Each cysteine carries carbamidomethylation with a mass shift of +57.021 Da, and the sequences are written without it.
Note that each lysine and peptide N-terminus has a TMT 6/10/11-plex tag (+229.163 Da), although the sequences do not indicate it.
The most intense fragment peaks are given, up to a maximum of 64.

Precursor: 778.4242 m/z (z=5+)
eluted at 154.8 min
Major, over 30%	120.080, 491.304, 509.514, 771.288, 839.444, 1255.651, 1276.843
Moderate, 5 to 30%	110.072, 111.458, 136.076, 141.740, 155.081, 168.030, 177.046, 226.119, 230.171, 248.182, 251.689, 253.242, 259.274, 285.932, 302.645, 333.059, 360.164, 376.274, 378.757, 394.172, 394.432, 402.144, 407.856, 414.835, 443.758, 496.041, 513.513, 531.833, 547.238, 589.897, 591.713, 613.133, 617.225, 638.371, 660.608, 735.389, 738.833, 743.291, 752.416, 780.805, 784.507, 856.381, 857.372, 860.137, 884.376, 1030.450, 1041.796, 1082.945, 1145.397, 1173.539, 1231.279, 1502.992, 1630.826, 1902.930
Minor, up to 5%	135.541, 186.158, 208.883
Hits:
* GKHVILAVPGAFTPGCSMTHLPGYVSNFDK [uncertain, 60%]
Observed mass: 3887.085 Da
Assigned peaks:
110.072  immonium H
120.080  immonium F
136.076  immonium Y
155.081  int PG
226.119  int PGA
230.171  tag ion
376.274  y1
402.144  int PGCS
491.304  y2
638.371  y3
735.389  y4-NH3
752.416  y4
839.444  y5
1255.651  y9
1276.843  b8

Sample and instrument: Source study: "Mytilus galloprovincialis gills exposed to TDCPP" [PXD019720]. Taxonomy: Mytilus galloprovincialis. Conditions of this sample: run type: fraction series; material: gills; mixed conditions: control, solvent control (acetone) and TDCPP 10 µg/L at 7 and 28 days; extract: high pH reversed-phase peptide fraction; fraction: fraction 8. Proteolysis: trypsin. Instrument: LTQ Orbitrap Elite.